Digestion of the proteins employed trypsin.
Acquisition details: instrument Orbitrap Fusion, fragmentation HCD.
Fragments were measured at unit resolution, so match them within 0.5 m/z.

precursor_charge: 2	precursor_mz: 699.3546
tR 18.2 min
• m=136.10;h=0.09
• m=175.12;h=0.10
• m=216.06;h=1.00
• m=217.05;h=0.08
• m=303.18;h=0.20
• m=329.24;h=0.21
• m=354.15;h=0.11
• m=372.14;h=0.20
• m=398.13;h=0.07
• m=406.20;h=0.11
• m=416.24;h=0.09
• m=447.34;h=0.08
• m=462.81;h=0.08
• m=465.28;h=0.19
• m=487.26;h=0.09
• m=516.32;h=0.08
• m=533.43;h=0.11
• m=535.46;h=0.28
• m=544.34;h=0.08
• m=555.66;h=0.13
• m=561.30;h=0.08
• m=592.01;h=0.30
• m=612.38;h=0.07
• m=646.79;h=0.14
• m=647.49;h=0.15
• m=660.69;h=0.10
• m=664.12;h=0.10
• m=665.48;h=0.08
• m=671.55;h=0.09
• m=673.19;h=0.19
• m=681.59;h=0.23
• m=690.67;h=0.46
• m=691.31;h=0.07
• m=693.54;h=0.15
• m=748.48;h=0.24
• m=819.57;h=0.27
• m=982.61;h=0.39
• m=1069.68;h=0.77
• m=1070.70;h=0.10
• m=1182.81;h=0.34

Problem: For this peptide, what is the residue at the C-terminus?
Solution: R, arginine.

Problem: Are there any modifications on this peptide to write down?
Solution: The answer is no.

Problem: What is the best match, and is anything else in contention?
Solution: {"SQLSYATNTEKR": "99%"}

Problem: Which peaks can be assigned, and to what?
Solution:
imm Y	136.10
y1	175.12
b2	216.06
y2	303.18
b3	329.24
b4-18	398.13
b4	416.24
y4-17	516.32
y4	533.43
y9^2+	535.46
b5-18	561.30
y10^2+	592.01
b11^2+	612.38
y5	647.49
p-18^2+	690.67
y6	748.48
y7	819.57
y8	982.61
y9	1069.68
y9 M+1	1070.70
y10	1182.81

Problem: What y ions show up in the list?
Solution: y1, y2, y4, y5, y6, y7, y8, y9 and y10.

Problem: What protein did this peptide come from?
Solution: Efflux RND transporter periplasmic adaptor subunit (KEC54_07025, A0AAX3WK98), residues 152 to 163; the same sequence is also encoded elsewhere (other genes: 2).

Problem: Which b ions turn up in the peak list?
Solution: b2, b3, b4 and b11.